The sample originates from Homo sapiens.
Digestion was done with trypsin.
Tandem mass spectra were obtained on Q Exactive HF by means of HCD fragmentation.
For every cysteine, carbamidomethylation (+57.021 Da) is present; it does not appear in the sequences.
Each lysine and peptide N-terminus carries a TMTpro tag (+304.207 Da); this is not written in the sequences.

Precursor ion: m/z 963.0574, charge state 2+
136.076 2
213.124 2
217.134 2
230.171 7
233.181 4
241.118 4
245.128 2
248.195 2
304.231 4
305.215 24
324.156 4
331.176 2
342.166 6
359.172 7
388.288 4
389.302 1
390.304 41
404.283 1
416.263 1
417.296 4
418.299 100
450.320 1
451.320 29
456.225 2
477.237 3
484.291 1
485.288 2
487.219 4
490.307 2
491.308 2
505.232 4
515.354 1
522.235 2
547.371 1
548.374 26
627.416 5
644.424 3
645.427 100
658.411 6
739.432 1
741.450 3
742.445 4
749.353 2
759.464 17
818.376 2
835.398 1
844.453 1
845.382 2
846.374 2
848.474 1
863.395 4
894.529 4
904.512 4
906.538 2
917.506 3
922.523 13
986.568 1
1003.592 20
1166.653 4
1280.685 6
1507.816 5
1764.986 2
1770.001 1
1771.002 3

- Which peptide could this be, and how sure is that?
  IPE[Methyl]TYPFNPPK (confidence 90%)

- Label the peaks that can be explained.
  136.076 (imm Y); 213.124 (internal PE[Methyl]-CO); 217.134 (internal PF-CO); 241.118 (internal PE[Methyl]); 245.128 (internal PF); 305.215 (tag ion); 324.156 (internal PE[Methyl]T-H2O); 342.166 (internal PE[Methyl]T); 359.172 (internal PFN); 390.304 (a1); 418.299 (b1); 451.320 (y1); 456.225 (internal PFNP); 505.232 (internal PE[Methyl]TY); 515.354 (b2); 522.235 (internal YPFN); 548.374 (y2); 627.416 (y3-H2O); 645.427 (y3); 658.411 (b3); 741.450 (b4-H2O); 742.445 (y4-NH3); 749.353 (internal PE[Methyl]TYPF); 759.464 (b4); 894.529 (a5); 904.512 (b5-H2O); 906.538 (y5); 922.523 (b5); 986.568 (y6-NH3); 1003.592 (y6); 1166.653 (b7); 1280.685 (b8); 1507.816 (y10)

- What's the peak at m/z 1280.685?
  Ion b8 is the peak at m/z 1280.685: the first 8 residues (IPETYPFN), charge 1+.

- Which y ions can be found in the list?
  y1, y2, y3, y5, y6 and y10.

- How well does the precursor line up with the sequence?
  A theoretical m/z of 963.0550 puts the error at +2.4 ppm.